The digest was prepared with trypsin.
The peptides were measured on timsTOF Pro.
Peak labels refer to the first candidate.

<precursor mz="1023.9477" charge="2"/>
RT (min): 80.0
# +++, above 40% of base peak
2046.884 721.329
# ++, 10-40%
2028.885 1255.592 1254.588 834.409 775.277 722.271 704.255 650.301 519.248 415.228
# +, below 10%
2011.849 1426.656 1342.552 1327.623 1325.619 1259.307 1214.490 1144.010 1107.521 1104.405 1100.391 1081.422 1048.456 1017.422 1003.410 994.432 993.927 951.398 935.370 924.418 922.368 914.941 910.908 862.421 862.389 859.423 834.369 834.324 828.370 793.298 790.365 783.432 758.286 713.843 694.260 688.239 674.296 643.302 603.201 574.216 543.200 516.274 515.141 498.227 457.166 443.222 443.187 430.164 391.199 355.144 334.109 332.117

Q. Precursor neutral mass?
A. M = (m/z − 1.00728) × 2 = 2045.881 Da.

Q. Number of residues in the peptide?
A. Peptide length = 18 residues.

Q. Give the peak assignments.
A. 391.20 (y_3 +ESR), 519.25 (y_4 +Q), 650.30 (y_5 +M), 721.33 (y_6 +A), 834.41 (y_7 +I), 1107.52 (y_9 +C[Carbamidomethyl]L), 1254.59 (y_10 +F), 1325.62 (y_11 +A), 1426.66 (y_12 +T), 713.84 (y_12²⁺), 722.27 (b_7), 793.30 (b_8 +A), 1100.39 (b_10 +FC[Carbamidomethyl]), 603.20 (b_6-H2O), 704.26 (b_7-H2O), 775.28 (b_8-H2O), 922.37 (b_9-H2O), 2046.88 (precursor), 1255.59 (y_10 isotope)

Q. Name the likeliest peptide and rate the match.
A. ESDASMTAFC[Carbamidomethyl]LIAMQESR 0.99